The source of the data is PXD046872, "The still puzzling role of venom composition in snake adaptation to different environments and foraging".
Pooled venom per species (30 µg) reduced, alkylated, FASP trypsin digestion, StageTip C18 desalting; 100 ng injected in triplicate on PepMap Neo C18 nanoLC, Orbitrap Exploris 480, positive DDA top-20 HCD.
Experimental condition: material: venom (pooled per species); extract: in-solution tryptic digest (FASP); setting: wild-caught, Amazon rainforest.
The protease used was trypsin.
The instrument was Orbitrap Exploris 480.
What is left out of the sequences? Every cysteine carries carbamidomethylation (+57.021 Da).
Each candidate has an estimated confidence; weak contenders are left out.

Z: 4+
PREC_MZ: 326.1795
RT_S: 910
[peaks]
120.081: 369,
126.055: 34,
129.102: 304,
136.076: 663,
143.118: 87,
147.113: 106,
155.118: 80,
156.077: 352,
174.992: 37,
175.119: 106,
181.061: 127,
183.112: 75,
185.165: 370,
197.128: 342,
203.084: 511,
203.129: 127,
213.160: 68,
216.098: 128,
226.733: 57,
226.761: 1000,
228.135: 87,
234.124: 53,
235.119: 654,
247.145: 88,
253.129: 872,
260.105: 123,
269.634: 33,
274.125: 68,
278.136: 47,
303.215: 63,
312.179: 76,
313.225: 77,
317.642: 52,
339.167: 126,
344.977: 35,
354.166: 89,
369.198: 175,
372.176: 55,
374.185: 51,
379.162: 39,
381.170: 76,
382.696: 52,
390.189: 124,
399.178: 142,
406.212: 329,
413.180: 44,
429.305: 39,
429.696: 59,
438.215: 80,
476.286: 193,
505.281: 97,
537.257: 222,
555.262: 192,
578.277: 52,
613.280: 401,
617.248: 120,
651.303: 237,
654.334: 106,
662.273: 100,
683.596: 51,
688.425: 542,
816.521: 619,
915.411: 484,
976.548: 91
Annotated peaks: nothing assigned
Plausible peptides: unassigned
Measured neutral mass: 1300.689 Da